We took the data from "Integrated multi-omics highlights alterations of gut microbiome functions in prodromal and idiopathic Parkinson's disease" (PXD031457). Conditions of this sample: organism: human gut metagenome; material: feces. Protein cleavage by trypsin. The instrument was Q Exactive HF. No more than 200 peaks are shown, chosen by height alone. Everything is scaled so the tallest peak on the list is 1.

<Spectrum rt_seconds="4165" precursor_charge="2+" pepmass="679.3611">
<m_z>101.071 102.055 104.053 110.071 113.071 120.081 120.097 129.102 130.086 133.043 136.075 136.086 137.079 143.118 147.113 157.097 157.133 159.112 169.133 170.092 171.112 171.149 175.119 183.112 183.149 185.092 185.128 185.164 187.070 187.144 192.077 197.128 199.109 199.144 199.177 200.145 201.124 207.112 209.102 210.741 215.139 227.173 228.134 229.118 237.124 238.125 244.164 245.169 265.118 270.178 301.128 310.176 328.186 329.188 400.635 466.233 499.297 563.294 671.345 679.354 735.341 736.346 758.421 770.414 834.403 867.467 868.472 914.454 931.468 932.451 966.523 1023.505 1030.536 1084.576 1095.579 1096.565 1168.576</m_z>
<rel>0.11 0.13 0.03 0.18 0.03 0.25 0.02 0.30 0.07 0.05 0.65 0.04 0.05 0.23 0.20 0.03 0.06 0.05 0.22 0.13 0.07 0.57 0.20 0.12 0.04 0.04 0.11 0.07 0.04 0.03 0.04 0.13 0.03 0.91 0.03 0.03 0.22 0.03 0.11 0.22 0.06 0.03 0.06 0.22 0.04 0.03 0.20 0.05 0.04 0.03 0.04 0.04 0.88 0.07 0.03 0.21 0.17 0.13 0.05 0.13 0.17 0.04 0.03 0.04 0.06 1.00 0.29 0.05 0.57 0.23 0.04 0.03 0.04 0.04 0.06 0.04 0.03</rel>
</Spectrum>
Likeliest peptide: VVEVPVGDAM(ox)LGR
Match confidence: very high, 99%
Also possible: none close
Molecular formula: C58H100N16O19S | Precursor mass error: +0.4 ppm | Bond coverage: 7 of 12 | Observed mass: 1356.708 Da
Interpreted peaks:
* 102.06 = immonium E
* 104.05 = immonium M
* 171.15 = a2
* 175.12 = y1
* 199.14 = b2
* 200.15 = b2+i
* 310.18 = b3-H2O
* 328.19 = b3
* 329.19 = b3+i
* 466.23 = y9^2
* 499.30 = y5-CH4SO
* 563.29 = y5
* 671.35 = y7-CH4SO
* 679.35 = p^2
* 735.34 = y7
* 736.35 = y7+i
* 770.41 = y8-CH4SO
* 834.40 = y8
* 867.47 = y9-CH4SO
* 868.47 = y9-CH4SO+i
* 914.45 = y9-NH3
* 931.47 = y9
* 966.52 = y10-CH4SO
* 1030.54 = y10
* 1095.58 = y11-CH4SO
* 1096.57 = y11-CH4SO+i